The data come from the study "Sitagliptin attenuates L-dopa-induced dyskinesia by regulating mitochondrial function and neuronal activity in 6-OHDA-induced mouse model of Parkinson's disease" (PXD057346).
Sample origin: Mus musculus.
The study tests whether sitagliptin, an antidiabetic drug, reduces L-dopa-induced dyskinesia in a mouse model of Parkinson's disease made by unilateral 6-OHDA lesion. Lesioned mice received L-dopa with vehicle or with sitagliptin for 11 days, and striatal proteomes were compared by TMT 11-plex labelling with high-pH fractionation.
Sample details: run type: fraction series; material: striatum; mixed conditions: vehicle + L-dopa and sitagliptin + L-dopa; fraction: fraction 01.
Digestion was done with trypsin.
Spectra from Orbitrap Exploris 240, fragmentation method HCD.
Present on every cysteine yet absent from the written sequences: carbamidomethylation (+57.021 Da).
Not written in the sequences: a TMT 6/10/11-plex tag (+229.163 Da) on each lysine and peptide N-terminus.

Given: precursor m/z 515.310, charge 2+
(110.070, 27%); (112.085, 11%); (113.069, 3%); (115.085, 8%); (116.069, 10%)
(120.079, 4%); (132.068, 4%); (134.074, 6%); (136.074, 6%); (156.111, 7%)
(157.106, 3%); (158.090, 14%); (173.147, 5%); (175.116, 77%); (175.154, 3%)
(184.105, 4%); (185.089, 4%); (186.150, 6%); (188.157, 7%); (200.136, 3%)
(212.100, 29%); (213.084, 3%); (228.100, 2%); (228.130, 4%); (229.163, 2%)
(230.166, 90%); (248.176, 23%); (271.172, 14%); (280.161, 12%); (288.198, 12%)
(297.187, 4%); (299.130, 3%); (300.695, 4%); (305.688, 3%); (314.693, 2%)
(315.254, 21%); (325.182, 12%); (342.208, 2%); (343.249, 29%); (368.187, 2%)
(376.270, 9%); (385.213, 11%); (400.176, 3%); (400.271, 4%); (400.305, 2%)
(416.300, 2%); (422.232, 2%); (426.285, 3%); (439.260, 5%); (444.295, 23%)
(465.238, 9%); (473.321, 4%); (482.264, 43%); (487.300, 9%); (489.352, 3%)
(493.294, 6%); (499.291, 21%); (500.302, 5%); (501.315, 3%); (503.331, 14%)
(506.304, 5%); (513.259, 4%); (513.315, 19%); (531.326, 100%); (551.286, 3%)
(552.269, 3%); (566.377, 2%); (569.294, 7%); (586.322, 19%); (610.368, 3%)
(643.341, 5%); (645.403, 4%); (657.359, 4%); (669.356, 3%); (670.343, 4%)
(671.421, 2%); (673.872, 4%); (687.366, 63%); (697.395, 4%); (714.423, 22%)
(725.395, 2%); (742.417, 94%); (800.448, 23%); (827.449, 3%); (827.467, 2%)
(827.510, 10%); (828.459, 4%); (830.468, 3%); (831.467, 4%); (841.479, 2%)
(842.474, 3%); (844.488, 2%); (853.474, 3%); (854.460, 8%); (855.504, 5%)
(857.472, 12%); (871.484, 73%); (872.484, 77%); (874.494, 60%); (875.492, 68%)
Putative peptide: ITSPNIR [almost certain]
Calculated monoisotopic mass: 1028.6181 Da
Share of listed intensity explained: 57%
From protein: Transcription factor 20 (Tcf20, Q9EPQ8)
Interpreted peaks: b3 at 531.326; b5 at 742.417; whole tag at 230.166; y1 at 175.116; y6 at 687.366; y4-NH3 at 482.264; int(PN) at 212.100; b1 at 343.249; b2 at 444.295; a5 at 714.423; a1 at 315.254; y4 at 499.291; y5 at 586.322; b3-H2O at 513.315; y1-NH3 at 158.090; y2-NH3 at 271.172; a3 at 503.331; y2 at 288.198; int(PNI) at 325.182; imm. R-NH3 at 112.085; y3-NH3 at 385.213; a6 at 827.510; y5-NH3 at 569.294; b6 at 855.504; prec-H2O^2+ at 506.304; y6-NH3 at 670.343; int(SP) at 185.089; int(PN-CO) at 184.105; int(NI) at 228.130; b4-H2O at 610.368; b2-H2O at 426.285; int(TSPN) at 400.176; int(NI-CO) at 200.136; y1-H2O at 157.106; int(SPN) at 299.130; y6-H2O at 669.356; b5-NH3 at 725.395; a2 at 416.300